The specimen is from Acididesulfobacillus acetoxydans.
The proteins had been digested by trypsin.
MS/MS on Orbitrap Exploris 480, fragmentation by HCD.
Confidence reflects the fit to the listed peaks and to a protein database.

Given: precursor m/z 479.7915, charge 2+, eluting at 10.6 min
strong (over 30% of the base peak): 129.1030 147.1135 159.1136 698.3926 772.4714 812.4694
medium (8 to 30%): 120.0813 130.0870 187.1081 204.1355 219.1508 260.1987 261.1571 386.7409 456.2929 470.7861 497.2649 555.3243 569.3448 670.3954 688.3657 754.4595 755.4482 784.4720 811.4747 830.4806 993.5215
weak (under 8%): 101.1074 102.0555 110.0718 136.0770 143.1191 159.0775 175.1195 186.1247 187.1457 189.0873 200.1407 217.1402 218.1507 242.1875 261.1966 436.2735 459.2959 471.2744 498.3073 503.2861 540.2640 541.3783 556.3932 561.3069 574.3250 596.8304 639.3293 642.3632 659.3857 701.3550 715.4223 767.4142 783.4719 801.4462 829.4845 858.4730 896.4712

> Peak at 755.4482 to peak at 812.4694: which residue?
Difference 57.0212, in line with glycine (G) (residue mass 57.0215).

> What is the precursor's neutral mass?
957.568 Da, the result of (m/z minus 1.00728) times 2.

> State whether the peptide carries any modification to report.
No modification to report.

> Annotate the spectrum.
101.1074: imm. K, 102.0555: imm. E, 129.1030: y(1)-H2O, 130.0870: y(1)-NH3, 147.1135: y(1), 159.1136: a(2), 186.1247: y(2)-H2O, 187.1081: b(2), 204.1355: y(2), 261.1571: y(3), 386.7409: y(7)^2+, 436.2735: y(8)^2+, 456.2929: b(4), 470.7861: prec-H2O^2+, 471.2744: prec-NH3^2+, 503.2861: y(5), 642.3632: y(6)-NH3, 659.3857: y(6), 754.4595: y(7)-H2O, 755.4482: b(7), 772.4714: y(7), 784.4720: a(8), 812.4694: b(8)

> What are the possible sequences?
SVLRLEGGK
Probability correct: 99%
Alternative assignments: n/a

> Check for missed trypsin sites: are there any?
1, namely after R4.